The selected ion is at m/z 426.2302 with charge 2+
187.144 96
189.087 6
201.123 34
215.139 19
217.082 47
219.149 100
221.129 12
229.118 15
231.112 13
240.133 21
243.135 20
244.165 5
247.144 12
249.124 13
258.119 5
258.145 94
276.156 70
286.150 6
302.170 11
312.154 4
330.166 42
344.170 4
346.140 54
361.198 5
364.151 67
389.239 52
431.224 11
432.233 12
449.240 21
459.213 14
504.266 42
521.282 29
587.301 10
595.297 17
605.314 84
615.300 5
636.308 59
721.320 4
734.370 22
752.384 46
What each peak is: 276.156: y2 +EK | 389.239: y3 +I | 504.266: y4 +D | 605.314: y5 +T | 752.384: y6 +F | 247.144: b2 +VF | 258.145: y2-18 | 587.301: y5-18 | 734.370: y6-18 | 219.149: a2 | 189.087: internal-TD-28 | 201.123: internal-DI-28 | 215.139: internal-IE-28 | 217.082: internal-TD | 221.129: internal-FT-28 | 229.118: internal-DI | 231.112: internal-FT-18 | 243.135: internal-IE | 249.124: internal-FT | 312.154: internal-TDI-18 | 330.166: internal-TDI | 346.140: internal-FTD-18 | 364.151: internal-FTD
Sequence: VFTDIEK - 99%
Mods: none
Molecular formula: C39H62N8O13
Monoisotopic mass: 850.4436 Da
Intensity explained: 73%
Backbone bonds with an ion: 5 of 6
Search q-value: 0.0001
Neutral mass: 850.446 Da
Residues whose order the peaks leave open: E6-K7

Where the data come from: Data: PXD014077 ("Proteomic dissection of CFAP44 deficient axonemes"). The sample derives from Leishmania mexicana MHOM/GT/2001/U1103. Sample details: strain: MHOM/GT/2001/U1103 Cas9 T7; material: flagellar skeletons (axonemes) of promastigotes; genotype: parental (Cas9 T7); extract: detergent- and salt-insoluble flagellar skeleton fraction. For digestion, trypsin was used. Which instrument and fragmentation? Q Exactive and HCD.